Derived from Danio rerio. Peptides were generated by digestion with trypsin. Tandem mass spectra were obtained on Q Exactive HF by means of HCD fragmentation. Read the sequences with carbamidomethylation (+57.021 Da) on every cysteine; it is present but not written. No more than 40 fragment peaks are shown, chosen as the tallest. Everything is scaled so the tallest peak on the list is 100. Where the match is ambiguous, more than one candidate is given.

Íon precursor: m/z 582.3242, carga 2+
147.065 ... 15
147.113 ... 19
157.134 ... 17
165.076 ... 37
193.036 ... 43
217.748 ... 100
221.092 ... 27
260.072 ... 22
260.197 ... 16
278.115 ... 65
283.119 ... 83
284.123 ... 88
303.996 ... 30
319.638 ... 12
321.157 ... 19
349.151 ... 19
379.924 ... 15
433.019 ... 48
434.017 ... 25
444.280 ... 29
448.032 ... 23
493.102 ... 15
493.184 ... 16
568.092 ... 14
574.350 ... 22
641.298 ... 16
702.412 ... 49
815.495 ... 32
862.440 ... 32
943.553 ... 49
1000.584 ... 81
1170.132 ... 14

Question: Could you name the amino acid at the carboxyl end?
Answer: Lysine [K].

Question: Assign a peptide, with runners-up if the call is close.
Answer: {"YGGALQNLSLK": "almost certain, 99%"}

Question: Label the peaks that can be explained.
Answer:
| m/z | ion |
|---|---|
| 147.113 | y1 |
| 221.092 | b2 |
| 260.197 | y2 |
| 278.115 | b3 |
| 321.157 | a4 |
| 349.151 | b4 |
| 574.350 | y5 |
| 702.412 | y6 |
| 815.495 | y7 |
| 943.553 | y9 |
| 1000.584 | y10 |

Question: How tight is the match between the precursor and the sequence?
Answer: Calculated m/z 582.3246 implies an error of -0.7 ppm.

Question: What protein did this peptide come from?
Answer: AP-2 complex subunit alpha (ap2a1, A0AB32TP30), residues 849 to 859.